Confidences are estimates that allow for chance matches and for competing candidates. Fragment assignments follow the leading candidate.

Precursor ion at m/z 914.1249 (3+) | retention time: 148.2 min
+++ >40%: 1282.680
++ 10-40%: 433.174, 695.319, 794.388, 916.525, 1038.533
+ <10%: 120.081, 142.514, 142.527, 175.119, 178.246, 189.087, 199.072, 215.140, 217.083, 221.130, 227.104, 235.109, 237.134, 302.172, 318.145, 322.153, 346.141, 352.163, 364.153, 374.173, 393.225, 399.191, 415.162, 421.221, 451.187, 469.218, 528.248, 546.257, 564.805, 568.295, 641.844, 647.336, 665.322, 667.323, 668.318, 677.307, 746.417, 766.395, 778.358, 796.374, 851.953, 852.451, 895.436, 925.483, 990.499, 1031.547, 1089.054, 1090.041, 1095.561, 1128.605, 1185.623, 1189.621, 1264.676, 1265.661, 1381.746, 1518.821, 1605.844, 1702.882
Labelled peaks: 175.12 = y(1) +R | 746.42 = y(7) | 916.53 = y(9) +GL | 1031.55 = y(10) +D | 1128.61 = y(11) +P | 564.81 = y(11)²⁺ | 1185.62 = y(12) +G | 1282.68 = y(13) +P | 641.84 = y(13)²⁺ | 1381.75 = y(14) +V | 1518.82 = y(15) +H | 1605.84 = y(16) +S | 1702.88 = y(17) +P | 851.95 = y(17)²⁺ | 925.48 = y(18)²⁺ +F | 1038.53 = y(20)²⁺ +PE | 1089.05 = y(21)²⁺ +T | 217.08 = b(2) +DT | 364.15 = b(3) +F | 451.19 = b(4) +S | 665.32 = b(6) +LT | 1264.68 = y(13)-H2O | 1265.66 = y(13)-NH3 | 199.07 = b(2)-H2O | 346.14 = b(3)-H2O | 433.17 = b(4)-H2O | 546.26 = b(5)-H2O | 189.09 = a(2) | 215.14 = internal LT | 227.10 = internal PE | 235.11 = internal FS | 237.13 = internal HV | 302.17 = internal SLT | 322.15 = internal PSH | 374.17 = internal PEF | 421.22 = internal PSHV | 469.22 = internal FPSH | 695.32 = internal PEFPSH | 120.08 = immonium F | 852.45 = y(17)²⁺ iso1
Candidate: DTFSLTPEFPSHVPGPDGLVSNITGR
Match probability: 0.99
Modified residues: none; Precursor error: +0.9 ppm; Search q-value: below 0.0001; Protein: Acyl-coenzyme A thioesterase 8 (CELE_Y87G2A.2, Q9U1Q5); Measured neutral mass: 2739.353 Da

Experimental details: The sample comes from Caenorhabditis elegans. Sample details: material: whole body; genotype: wild type; treatment: Pseudomonas lurida MYb11; time: 12 h post L4 (young adult); medium: peptone-free medium plates. Digested with trypsin. MS instrument: Orbitrap Fusion Lumos | fragmentation: HCD.